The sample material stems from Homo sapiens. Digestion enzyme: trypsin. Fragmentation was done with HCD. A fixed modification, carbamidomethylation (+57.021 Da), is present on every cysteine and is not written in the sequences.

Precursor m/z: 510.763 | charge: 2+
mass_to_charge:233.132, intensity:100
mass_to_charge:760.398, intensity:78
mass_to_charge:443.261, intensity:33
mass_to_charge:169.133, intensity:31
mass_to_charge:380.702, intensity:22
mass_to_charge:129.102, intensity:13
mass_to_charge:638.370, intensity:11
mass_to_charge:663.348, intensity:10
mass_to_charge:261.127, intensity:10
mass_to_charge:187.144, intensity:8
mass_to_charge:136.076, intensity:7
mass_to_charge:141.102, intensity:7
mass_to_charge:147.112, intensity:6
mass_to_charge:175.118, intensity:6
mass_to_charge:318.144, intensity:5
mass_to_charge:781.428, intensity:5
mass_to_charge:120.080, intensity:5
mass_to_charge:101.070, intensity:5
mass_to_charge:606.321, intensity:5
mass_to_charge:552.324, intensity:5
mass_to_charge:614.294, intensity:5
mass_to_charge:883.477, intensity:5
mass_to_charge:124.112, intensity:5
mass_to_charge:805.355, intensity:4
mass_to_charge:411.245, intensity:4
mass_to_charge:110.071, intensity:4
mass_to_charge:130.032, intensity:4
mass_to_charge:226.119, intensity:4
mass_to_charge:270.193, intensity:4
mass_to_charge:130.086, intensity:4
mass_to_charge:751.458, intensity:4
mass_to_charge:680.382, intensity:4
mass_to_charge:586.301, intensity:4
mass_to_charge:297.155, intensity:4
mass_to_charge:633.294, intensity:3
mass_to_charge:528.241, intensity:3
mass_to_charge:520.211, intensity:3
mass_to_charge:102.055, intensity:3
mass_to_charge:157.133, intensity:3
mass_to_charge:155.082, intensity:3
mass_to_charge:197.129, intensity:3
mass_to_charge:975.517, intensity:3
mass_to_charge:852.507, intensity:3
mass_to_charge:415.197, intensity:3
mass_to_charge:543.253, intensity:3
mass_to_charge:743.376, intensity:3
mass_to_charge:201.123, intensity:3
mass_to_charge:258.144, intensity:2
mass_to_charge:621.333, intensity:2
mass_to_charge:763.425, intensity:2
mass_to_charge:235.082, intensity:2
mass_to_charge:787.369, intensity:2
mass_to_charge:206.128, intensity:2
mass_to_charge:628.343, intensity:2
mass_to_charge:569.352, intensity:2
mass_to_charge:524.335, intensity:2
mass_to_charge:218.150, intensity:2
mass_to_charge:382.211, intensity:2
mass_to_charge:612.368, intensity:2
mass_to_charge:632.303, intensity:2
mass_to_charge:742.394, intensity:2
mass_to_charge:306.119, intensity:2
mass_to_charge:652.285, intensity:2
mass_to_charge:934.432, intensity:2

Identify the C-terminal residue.
Lysine, i.e. K.

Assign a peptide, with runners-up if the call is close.
M(+15.99)IPGYPQAK, probability 99%

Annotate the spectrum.
y1 147.112, y2 218.150, y4 443.261, y5 606.321, y6 663.348, y7 760.398, y7^2 380.702, b2 261.127, b4 415.197, y1-H2O 129.102, y1-NH3 130.086, y2-NH3 201.123, y7-NH3 743.376, b2-CH4SO 197.129, a2 233.132, int(PG) 155.082, int(PQ) 226.119, int(PQA) 297.155, int(PGY) 318.144, int(PGYPQ) 543.253, int(PGYPQA) 614.294, immonium Q 101.070, immonium Y 136.076

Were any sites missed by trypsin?
Count: 0.